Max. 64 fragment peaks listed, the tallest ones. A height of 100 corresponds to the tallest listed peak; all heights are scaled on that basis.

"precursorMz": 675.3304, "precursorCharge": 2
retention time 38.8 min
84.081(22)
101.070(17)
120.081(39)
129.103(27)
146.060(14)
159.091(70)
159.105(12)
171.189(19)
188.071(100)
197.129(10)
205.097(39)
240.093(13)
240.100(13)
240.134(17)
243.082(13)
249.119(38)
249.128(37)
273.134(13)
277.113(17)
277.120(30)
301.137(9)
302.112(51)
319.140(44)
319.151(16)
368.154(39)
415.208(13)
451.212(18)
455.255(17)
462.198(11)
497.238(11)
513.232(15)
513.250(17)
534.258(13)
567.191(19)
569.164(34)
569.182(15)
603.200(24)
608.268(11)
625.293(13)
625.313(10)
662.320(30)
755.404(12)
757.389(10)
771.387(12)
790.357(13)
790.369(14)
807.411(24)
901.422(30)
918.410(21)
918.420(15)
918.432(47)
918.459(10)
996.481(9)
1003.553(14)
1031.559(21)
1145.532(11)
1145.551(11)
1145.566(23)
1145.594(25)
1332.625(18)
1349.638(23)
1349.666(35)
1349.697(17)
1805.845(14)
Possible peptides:
- FEKEQQQLNW (99%)
Modifications: none; Chemical formula: C61H88N16O19; Monoisotopic mass: 1348.6412 Da; Intensity explained: 37%; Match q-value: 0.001; Protein: Integrin beta-7 (ITGB7, P26010); Taxon: Homo sapiens; Precursor neutral mass: 1348.646 Da; Order taken from the database: F1-E2, K3-E4
What each peak is: {"84.081": "immonium K-NH3", "101.070": "immonium Q", "120.081": "immonium F", "159.091": "immonium W", "205.097": "y1+", "249.119": "a2+", "277.120": "b2+", "302.112": "y2-NH3+", "319.140": "y2+", "451.212": "b7-NH3++", "534.258": "b4+", "662.320": "b5+", "790.369": "b6+", "901.422": "b7-NH3+", "918.432": "b7+", "1145.566": "b9+"}

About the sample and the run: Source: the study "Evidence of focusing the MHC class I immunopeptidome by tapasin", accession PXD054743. Sample from Homo sapiens. The study asks whether the peptide-editing chaperone tapasin focuses the MHC class I peptide repertoire toward high-affinity ligands. MHC class I peptides were eluted from 721.220 cells engineered to express tapasin and one of three closely related allomorphs: HLA-B*44:02 (tapasin dependent), HLA-B*44:05 (tapasin independent) or HLA-B*44:05 W147A (tapasin dependent). The peptides of each line were fractionated into pools and analysed by mass spectrometry. Experimental condition: strain: LCL 721.220; material: B-lymphoblast cell line; genotype: HLA-B*44:02 with tapasin; extract: MHC class I immunoaffinity purified peptides, acid eluted; fraction: 6. Prep note: protease digestion skipped. Instrument: TripleTOF 5600.